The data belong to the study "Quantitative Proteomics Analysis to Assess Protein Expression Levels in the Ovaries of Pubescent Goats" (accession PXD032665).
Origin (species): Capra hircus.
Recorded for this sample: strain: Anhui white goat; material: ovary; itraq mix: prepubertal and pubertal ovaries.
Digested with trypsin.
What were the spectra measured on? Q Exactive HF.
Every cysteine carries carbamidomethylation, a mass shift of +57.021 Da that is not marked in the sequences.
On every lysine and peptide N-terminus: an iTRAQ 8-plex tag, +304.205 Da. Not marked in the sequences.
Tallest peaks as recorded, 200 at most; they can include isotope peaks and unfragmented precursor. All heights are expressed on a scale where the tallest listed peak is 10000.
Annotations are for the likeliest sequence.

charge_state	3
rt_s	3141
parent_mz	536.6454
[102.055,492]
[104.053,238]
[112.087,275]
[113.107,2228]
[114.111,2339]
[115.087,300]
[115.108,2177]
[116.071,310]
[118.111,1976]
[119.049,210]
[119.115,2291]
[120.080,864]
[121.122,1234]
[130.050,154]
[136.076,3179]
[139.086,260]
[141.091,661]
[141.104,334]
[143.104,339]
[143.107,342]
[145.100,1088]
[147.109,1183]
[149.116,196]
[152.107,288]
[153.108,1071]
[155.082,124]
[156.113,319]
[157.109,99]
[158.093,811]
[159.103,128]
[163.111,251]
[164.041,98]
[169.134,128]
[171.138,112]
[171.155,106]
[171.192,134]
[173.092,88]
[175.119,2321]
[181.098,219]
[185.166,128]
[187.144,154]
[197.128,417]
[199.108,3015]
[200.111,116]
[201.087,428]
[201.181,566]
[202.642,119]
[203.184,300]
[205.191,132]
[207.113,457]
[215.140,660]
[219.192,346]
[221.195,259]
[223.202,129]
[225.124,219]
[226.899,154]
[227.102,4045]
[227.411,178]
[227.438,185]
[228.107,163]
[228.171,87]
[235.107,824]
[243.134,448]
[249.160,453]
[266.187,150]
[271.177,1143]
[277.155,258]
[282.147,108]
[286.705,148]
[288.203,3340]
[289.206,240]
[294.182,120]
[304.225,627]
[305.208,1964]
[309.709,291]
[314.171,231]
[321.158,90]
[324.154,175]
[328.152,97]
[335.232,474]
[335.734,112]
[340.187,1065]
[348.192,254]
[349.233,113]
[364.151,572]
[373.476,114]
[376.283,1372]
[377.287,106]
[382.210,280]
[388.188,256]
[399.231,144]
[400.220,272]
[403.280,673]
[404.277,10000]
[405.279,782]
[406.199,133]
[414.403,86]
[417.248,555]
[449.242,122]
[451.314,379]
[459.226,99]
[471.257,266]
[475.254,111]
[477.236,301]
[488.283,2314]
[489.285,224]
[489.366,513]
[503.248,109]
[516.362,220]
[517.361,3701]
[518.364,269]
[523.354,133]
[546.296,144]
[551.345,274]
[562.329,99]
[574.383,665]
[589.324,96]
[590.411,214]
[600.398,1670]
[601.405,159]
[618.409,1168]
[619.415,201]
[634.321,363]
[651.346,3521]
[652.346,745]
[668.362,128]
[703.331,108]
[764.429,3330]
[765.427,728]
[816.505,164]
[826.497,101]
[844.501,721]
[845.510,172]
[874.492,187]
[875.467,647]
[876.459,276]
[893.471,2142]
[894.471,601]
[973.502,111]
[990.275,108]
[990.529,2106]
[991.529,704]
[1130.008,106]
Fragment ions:
175.119 → y_1
288.203 → y_2
417.248 → y_3
488.283 → y_4
651.346 → y_5
764.429 → y_6
893.471 → y_7
990.529 → y_8
546.296 → y_9^2
404.277 → b_1
517.361 → b_2
618.409 → b_3
844.501 → b_5
157.109 → y_1-H2O
158.093 → y_1-NH3
271.177 → y_2-NH3
399.231 → y_3-H2O
400.220 → y_3-NH3
471.257 → y_4-NH3
634.321 → y_5-NH3
875.467 → y_7-H2O
876.459 → y_7-NH3
973.502 → y_8-NH3
600.398 → b_3-H2O
826.497 → b_5-H2O
376.283 → a_1
489.366 → a_2
590.411 → a_3
173.092 → int(AE-CO)
181.098 → int(TP-H2O)
187.144 → int(LT-CO)
197.128 → int(LT-H2O)
199.108 → int(TP)
201.087 → int(AE)
207.113 → int(YA-CO)
215.140 → int(LT)
225.124 → int(EL-H2O)
227.102 → int(PE)
235.107 → int(YA)
243.134 → int(EL)
249.160 → int(LY-CO)
277.155 → int(LY)
314.171 → int(AEL)
328.152 → int(TPE)
340.187 → int(PEL)
348.192 → int(LYA)
364.151 → int(YAE)
388.188 → int(ELY-H2O)
406.199 → int(ELY)
477.236 → int(ELYA)
503.248 → int(PELY)
703.331 → int(PELYAE)
102.055 → immonium E
112.087 → immonium R-NH3
136.076 → immonium Y
113.107 → reporter ion
114.111 → reporter ion
115.108 → reporter ion
118.111 → reporter ion
119.115 → reporter ion
121.122 → reporter ion
200.111 → int(TP) M+1
228.107 → int(PE) M+1
289.206 → y_2 M+1
377.287 → a_1 M+1
405.279 → b_1 M+1
489.285 → y_4 M+1
518.364 → b_2 M+1
601.405 → b_3-H2O M+1
619.415 → b_3 M+1
652.346 → y_5 M+1
765.427 → y_6 M+1
845.510 → b_5 M+1
894.471 → y_7 M+1
991.529 → y_8 M+1
Likeliest peptide: VLTPELYAELR
Confidence in the match: firm
Calculated monoisotopic mass: 1606.9237 Da
Source protein: Creatine kinase B-type (CKB, A0A8C2SCX9)
Protein positions: 33-43
Species: Capra hircus
Order taken from the database: none